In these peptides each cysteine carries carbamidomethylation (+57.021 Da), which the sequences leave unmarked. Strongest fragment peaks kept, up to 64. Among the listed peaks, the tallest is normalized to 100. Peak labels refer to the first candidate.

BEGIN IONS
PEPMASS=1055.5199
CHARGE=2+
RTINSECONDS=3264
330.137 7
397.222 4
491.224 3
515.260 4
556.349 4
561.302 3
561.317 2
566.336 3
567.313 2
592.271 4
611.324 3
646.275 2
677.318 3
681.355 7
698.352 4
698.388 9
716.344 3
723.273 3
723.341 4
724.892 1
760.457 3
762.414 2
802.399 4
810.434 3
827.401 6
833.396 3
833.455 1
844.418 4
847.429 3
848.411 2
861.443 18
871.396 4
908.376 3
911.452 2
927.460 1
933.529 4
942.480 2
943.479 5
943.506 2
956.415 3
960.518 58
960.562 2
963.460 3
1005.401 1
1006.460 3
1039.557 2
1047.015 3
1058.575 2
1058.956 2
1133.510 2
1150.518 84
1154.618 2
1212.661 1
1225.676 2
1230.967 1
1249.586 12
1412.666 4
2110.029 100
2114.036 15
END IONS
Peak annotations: int(NNYV) at 491.224 | b6-H2O at 566.336 | b6-NH3 at 567.313 | b7-NH3 at 681.355 | b7 at 698.388 | a8 at 833.455 | b8-NH3 at 844.418 | b8 at 861.443 | y15^2+ at 871.396 | b9-NH3 at 943.479 | y8 at 956.415 | b9 at 960.518 | y17^2+ at 963.460 | b10-H2O at 1039.557 | p-NH3^2+ at 1047.015 | y10-NH3 at 1133.510 | y10 at 1150.518 | b11 at 1154.618 | b12 at 1225.676 | y11 at 1249.586 | y12 at 1412.666 | p at 2110.029
First choice: IAALTNNYVPPAEACNTYK
Confidence: 0.90
Modifications: only the fixed ones | Elemental formula: C93H144N24O30S | Theoretical neutral mass: 2109.0201 Da | Precursor mass error: +2.4 ppm | Backbone bonds with an ion: 7 of 18 | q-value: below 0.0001 | Protein: Regulator of cell morphogenesis and NO signaling (SAMN05444388_11232, A0A1M6ZMF3) | Location: 186-204 | Taxon: Flavobacterium johnsoniae | Neutral mass: 2109.025 Da | Residues whose order the peaks leave open: I1-A2, A3-L4, T5-N7, E13-K19

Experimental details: The biological source of the sample is Flavobacterium johnsoniae. The sample: medium: CYE medium. The peptides result from digestion with trypsin. Which instrument? timsTOF Pro.